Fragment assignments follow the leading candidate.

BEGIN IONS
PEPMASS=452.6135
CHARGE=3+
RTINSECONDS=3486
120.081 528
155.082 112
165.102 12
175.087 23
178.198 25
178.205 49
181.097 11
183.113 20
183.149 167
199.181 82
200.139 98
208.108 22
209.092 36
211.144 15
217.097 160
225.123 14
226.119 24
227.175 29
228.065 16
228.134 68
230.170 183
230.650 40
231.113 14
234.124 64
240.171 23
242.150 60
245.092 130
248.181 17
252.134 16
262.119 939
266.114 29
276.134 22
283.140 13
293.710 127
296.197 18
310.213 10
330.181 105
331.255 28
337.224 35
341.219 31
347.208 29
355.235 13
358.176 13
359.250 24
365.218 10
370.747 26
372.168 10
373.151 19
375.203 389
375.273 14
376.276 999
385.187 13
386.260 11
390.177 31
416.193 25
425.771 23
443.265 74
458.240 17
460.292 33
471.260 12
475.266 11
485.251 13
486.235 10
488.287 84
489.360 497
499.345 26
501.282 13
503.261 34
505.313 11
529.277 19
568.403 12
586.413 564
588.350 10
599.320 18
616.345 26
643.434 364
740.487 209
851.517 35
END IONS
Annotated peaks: 376.276 (y1 +K(tmt)) | 489.360 (y2 +I) | 586.413 (y3 +P) | 293.710 (y3++) | 643.434 (y4 +G) | 740.487 (y5 +P) | 370.747 (y5++) | 262.119 (b2 +FN) | 375.203 (b3 +I) | 488.287 (b4 +I) | 616.345 (b5 +Q) | 359.250 (y1-NH3) | 568.403 (y3-H2O) | 851.517 (y6-NH3) | 245.092 (b2-NH3) | 358.176 (b3-NH3) | 471.260 (b4-NH3) | 599.320 (b5-NH3) | 234.124 (a2) | 347.208 (a3) | 460.292 (a4) | 588.350 (a5) | 155.082 (internal PG) | 183.149 (internal PI-CO) | 199.181 (internal II-CO) | 200.139 (internal NI-CO) | 211.144 (internal PI) | 226.119 (internal QP) | 227.175 (internal II) | 228.134 (internal NI) | 242.150 (internal IQ) | 252.134 (internal PGP) | 283.140 (internal QPG) | 341.219 (internal NII) | 355.235 (internal IIQ) | 365.218 (internal PGPI) | 120.081 (imm F) | 230.170 (cleaved tag)
Candidate: FNIIQPGPIK(tmt)
Conf.: 99%
Formula: C62[13C]4H107N14[15N]O15 | Calculated mass: 1354.8176 Da | Error: +0.8 ppm | Share of listed intensity explained: 85% | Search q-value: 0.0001 | Neutral mass: 1354.819 Da

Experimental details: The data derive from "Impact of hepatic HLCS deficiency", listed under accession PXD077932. Sampled organism(s): Mus musculus. Experimental condition: run type: fraction series; material: liver; genotype: Hlcs floxed; time: 24 h fasted; tmt mix: eGFP-injected control and iCre-injected Hlcs liver knockout; fraction: 6. Digestion enzyme: trypsin. Instrument: Orbitrap Fusion Lumos (fragmentation by HCD).